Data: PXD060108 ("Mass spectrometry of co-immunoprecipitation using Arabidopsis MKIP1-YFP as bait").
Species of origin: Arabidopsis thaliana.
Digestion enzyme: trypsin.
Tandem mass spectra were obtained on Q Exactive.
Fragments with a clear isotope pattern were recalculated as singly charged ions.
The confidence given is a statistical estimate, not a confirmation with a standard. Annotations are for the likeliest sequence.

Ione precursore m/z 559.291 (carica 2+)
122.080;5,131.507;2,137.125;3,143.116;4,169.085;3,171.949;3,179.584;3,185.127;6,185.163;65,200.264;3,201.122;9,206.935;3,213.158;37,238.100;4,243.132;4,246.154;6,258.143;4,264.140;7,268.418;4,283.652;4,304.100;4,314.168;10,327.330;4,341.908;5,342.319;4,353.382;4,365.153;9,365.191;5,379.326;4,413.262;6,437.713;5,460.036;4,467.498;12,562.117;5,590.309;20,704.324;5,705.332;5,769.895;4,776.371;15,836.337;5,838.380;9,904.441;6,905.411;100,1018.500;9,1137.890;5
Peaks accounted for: 590.309 (y5), 705.332 (y6), 776.371 (y7), 905.411 (y8), 1018.500 (y9), 213.158 (b2), 258.143 (y2-H2O), 185.163 (a2), 243.132 (internal IE), 314.168 (internal IEA)
Possible identities:
1) VIEADSNIEK | 0.99
PTMs: none; Elemental formula: C47H80N12O19; Bond coverage: 5 of 9; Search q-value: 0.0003; Observed mass: 1116.567 Da; Order not shown by the fragments: S6-K10